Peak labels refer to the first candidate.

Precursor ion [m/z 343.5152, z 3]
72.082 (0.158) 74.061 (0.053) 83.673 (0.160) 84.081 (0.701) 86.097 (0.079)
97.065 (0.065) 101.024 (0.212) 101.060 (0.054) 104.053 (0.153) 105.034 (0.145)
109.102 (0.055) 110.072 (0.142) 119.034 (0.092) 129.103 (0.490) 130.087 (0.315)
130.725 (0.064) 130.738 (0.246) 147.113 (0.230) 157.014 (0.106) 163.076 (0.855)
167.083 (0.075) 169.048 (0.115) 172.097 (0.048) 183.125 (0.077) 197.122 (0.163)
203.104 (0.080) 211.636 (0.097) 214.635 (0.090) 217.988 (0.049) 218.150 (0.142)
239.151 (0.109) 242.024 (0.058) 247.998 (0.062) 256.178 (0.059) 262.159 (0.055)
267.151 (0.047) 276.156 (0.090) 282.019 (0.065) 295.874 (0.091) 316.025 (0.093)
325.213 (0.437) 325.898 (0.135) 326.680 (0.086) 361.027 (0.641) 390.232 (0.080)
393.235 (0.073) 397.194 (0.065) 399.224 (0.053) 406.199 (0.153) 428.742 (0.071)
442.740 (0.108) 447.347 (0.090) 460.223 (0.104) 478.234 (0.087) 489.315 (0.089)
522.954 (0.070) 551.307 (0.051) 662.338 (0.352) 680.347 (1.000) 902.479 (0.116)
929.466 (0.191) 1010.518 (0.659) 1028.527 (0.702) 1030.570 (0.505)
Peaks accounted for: 147.113 [y1], 74.061 [y1++], 218.150 [y2], 478.234 [y4], 929.466 [y8], 256.178 [b2], 393.235 [b3], 197.122 [b3++], 551.307 [b5], 276.156 [b5++], 680.347 [b6], 406.199 [b7++], 129.103 [y1-H2O], 130.087 [y1-NH3], 460.223 [y4-H2O], 239.151 [b2-NH3], 267.151 [b5-H2O++], 662.338 [b6-H2O], 397.194 [b7-H2O++], 1028.527 [precursor], 72.082 [imm. V], 84.081 [imm. K-NH3], 104.053 [imm. M], 110.072 [imm. H]
ID: VRHGTEMAK
Probability correct: 99%
Calculated mass: 1027.5233 Da
Precursor mass error: +0.5 ppm
Intensity explained: 47%
Backbone bonds with an ion: 7 of 8
From protein: Histidine decarboxylase (HDC, P19113)
Location: 378-386
Observed mass: 1027.524 Da
Order not shown by the fragments: G4-T5

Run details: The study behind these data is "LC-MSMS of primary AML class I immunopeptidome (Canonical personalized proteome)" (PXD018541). In terms of species, the sample is from Homo sapiens. Conditions of this sample: material: xenograft tumor from NSG mouse; clinical group: acute myeloid leukemia; extract: MHC class I peptides. Was there a digestion step? No, the peptides were measured without protease treatment. MS/MS acquired on Q Exactive HF.